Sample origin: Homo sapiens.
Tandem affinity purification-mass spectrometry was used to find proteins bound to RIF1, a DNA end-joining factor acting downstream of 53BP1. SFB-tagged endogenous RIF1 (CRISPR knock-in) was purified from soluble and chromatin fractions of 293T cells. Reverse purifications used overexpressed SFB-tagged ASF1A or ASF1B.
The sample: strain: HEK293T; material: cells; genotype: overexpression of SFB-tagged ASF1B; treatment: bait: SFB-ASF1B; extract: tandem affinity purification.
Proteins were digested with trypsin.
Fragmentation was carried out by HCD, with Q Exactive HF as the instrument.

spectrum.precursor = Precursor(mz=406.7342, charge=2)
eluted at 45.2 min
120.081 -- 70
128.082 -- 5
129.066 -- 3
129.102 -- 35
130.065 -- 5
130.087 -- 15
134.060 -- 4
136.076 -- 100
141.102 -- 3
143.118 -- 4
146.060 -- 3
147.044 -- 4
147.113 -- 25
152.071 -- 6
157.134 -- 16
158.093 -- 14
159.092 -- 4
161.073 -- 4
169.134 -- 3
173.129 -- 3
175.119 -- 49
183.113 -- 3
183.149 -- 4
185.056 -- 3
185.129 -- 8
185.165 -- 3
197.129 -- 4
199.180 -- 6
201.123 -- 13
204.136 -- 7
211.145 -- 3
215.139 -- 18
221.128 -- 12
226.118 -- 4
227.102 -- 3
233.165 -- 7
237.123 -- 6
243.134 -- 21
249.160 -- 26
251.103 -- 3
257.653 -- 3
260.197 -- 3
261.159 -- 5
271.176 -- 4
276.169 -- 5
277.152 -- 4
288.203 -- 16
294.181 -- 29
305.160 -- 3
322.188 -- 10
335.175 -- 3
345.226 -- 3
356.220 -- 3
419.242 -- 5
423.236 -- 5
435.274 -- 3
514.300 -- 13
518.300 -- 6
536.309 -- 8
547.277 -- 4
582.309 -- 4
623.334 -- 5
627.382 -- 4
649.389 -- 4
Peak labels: no assignments
Likeliest peptide: no peptide assigned
Precursor neutral mass: 811.454 Da